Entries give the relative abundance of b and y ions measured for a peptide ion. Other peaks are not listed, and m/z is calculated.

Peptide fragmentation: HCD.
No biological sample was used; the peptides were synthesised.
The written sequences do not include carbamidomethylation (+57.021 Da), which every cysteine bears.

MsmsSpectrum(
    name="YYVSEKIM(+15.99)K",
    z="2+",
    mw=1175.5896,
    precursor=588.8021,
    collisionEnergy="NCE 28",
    mz=np.array([147.113,294.148,327.134,376.205,407.232,425.739,507.270,535.327,664.370,751.402,850.470,883.456,1013.534,1030.491]),
    rel_int=np.array([0.250,0.090,0.800,0.040,0.080,0.260,0.190,0.110,0.100,0.760,1.000,0.050,0.170,0.050]),
    label=["y1","y2","b2","y6++","y3","y7++","y8++","y4","y5","y6","y7","b7","y8","b8"]
)

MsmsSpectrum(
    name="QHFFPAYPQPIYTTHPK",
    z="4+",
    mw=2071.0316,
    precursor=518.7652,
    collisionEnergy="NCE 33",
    mz=np.array([147.113,244.166,266.125,280.634,292.164,329.161,364.679,373.695,381.224,394.549,413.193,430.237,446.211,478.764,482.272,560.262,583.320,591.319,672.851,728.352,746.383,859.467,891.415,956.520,1181.631]),
    rel_int=np.array([0.060,0.370,0.190,0.010,0.010,0.090,0.020,0.010,0.130,0.060,0.350,0.010,0.010,0.190,0.120,0.430,0.310,0.110,0.040,0.520,0.610,0.080,0.230,1.000,0.010]),
    label=["y1","y2","b2","b4++","y5++","b5++","b6++","y6++","y3","y10+++","b3","y7++","b7++","y8++","y4","b4","y5","y10++","y11++","b6","y6","y7","b7","y8","y10"]
)

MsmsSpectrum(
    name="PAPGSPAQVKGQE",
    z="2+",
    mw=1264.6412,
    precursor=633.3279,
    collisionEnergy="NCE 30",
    mz=np.array([148.060,169.097,323.171,333.140,410.203,428.730,461.235,472.246,549.283,560.304,584.801,688.362,759.400,805.420,856.452,943.484,1000.506,1097.559]),
    rel_int=np.array([0.010,0.140,0.010,0.020,0.060,0.050,0.080,0.030,1.000,0.050,0.090,0.020,0.010,0.020,0.130,0.020,0.030,0.120]),
    label=["y1","b2","b4","y3","b5","y8++","y4","y9++","y11++","y5","y12++","y6","y7","b9","y8","y9","y10","y11"]
)

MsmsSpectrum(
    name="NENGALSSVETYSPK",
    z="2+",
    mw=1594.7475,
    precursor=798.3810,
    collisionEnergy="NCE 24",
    mz=np.array([244.093,244.166,331.198,358.136,415.157,486.194,494.261,595.309,599.278,676.838,686.310,724.351,773.342,823.420,910.452,997.484,1001.453,1102.501,1110.568,1181.605,1238.626,1265.564,1352.669]),
    rel_int=np.array([0.350,0.150,0.180,0.070,0.110,0.160,0.050,0.080,0.110,0.050,0.040,0.150,0.030,0.130,0.330,1.000,0.010,0.020,0.640,0.180,0.360,0.020,0.400]),
    label=["b2","y2","y3","b3","b4","b5","y4","y5","b6","y13++","b7","y6","b8","y7","y8","y9","b10","b11","y10","y11","y12","b12","y13"]
)

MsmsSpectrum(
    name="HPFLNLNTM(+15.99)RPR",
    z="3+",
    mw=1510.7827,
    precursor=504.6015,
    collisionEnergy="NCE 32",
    mz=np.array([175.119,235.119,272.172,382.187,509.267,565.809,609.314,639.343,687.869]),
    rel_int=np.array([0.052,0.396,0.103,0.017,0.086,0.310,0.034,0.431,1.000]),
    label=["y1","b2","y2","b3","y8++","y9++","b5","y10++","y11++"]
)

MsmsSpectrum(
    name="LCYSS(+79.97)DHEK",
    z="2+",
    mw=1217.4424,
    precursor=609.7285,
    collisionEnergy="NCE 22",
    mz=np.array([147.113,274.122,276.155,413.214,437.185,473.171,524.217,528.241,553.186,695.240,782.272,806.243,945.335,1105.366]),
    rel_int=np.array([0.060,0.840,0.050,0.040,0.130,0.030,0.040,0.050,0.390,0.060,0.180,0.030,1.000,0.050]),
    label=["y1","b2","y2","y3","b3","y7++","b4","y4","y8++","y5","y6","b6","y7","y8"]
)

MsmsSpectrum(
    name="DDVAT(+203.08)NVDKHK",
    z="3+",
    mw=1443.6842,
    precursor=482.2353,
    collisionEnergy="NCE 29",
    mz=np.array([147.113,231.061,284.172,330.130,401.167,412.267,527.294,626.362,740.405]),
    rel_int=np.array([0.170,0.820,0.440,1.000,0.370,0.390,0.200,0.150,0.430]),
    label=["y1","b2","y2","b3","b4","y3","y4","y5","y6"]
)

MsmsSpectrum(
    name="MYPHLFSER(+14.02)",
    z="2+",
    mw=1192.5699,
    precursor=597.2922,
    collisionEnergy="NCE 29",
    mz=np.array([189.135,295.111,401.714,405.209,450.240,529.223,531.772,552.278,642.307,665.362,802.421,899.473,1062.537]),
    rel_int=np.array([0.060,0.060,0.280,0.030,1.000,0.020,0.070,0.170,0.020,0.290,0.100,0.350,0.020]),
    label=["y1","b2","y6++","y3","y7++","b4","y8++","y4","b5","y5","y6","y7","y8"]
)

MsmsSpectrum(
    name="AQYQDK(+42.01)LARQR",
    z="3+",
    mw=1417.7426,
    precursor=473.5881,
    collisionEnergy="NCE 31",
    mz=np.array([175.119,200.103,303.178,322.204,407.256,464.770,528.799,610.331,674.360]),
    rel_int=np.array([0.030,0.110,0.010,0.010,0.180,0.120,0.210,1.000,0.040]),
    label=["y1","b2","y2","y5++","y6++","y7++","y8++","y9++","y10++"]
)

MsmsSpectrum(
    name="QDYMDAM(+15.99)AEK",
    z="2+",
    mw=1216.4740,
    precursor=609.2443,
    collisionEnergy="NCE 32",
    mz=np.array([147.113,244.093,276.155,347.193,406.170,407.156,487.702,565.265,680.292,811.332,974.396,1071.376,1089.423]),
    rel_int=np.array([0.230,0.370,0.140,0.270,0.040,0.160,0.040,0.510,1.000,0.540,0.290,0.020,0.110]),
    label=["y1","b2","y2","y3","y7++","b3","y8++","y5","y6","y7","y8","b9","y9"]
)

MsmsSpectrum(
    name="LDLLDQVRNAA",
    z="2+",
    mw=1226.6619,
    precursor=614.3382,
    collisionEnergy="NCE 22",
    mz=np.array([161.092,229.118,275.135,342.202,431.236,443.741,455.286,500.283,530.305,534.296,569.814,570.313,658.363,698.372,773.390,797.440,886.474,953.541,999.558,1067.584,1114.585]),
    rel_int=np.array([0.170,0.300,0.090,0.690,0.490,0.050,0.180,0.370,0.280,0.300,1.000,0.630,0.230,0.120,0.980,0.170,0.390,0.170,0.210,0.070,0.090]),
    label=["y2","b2","y3","b3","y4","y8++","b4","y9++","y5","b9++","b10++","b5","y6","b6","y7","b7","y8","b8","y9","b9","y10"]
)

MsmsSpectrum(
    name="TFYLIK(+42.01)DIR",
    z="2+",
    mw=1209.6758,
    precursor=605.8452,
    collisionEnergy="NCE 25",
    mz=np.array([175.119,249.123,288.203,343.713,400.255,403.230,412.187,481.787,525.271,555.321,573.336,638.355,686.420,799.504,808.460,923.487,962.567,1036.571,1109.635]),
    rel_int=np.array([0.060,0.550,0.160,0.040,0.030,0.110,0.360,0.370,0.170,0.050,0.370,0.060,0.560,0.500,0.020,0.030,1.000,0.010,0.010]),
    label=["y1","b2","y2","y5++","y6++","y3","b3","y7++","b4","y8++","y4","b5","y5","y6","b6","b7","y7","b8","y8"]
)